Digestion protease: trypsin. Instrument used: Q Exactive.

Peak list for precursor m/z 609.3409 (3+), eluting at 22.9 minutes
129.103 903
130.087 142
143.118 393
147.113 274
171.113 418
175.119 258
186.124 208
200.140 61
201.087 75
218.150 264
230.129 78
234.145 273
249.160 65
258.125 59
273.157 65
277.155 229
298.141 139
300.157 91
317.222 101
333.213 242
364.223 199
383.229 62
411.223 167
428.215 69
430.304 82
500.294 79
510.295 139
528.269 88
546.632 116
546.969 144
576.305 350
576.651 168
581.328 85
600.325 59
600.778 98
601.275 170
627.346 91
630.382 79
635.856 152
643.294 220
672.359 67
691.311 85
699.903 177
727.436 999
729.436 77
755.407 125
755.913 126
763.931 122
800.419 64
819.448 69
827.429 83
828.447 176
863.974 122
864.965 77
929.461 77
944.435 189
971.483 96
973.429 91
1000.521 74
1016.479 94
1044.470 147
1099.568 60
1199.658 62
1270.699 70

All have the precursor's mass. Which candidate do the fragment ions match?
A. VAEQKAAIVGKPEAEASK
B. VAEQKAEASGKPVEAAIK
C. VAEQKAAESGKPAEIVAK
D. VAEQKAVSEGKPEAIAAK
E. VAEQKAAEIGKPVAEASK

Option C: VAEQKAAESGKPAEIVAK.

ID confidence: very high, 99%
Peak assignments:
y1-H2O: 129.103
y1-NH3: 130.087
a2: 143.118
y1: 147.113
b2: 171.113
int GK: 186.124
y2-H2O: 200.140
int AE: 201.087
y2: 218.150
int SGK: 273.157
int PAE: 298.141
b3: 300.157
y3: 317.222
y7 2+: 364.223
int PAEI: 411.223
b4: 428.215
y4: 430.304
y10 2+: 500.294
int PAEIV: 510.295
int PAEIVA: 581.328
b6: 627.346
y6: 630.382
y13 2+: 635.856
y14 2+: 699.903
y7: 727.436
b15 2+: 755.407
b15 2+ M+1: 755.913
y15 2+: 763.931
y16-H2O 2+: 819.448
b8: 827.429
y16 2+: 828.447
y17 2+: 863.974
b10: 971.483
b11: 1099.568
y12: 1199.658
y13: 1270.699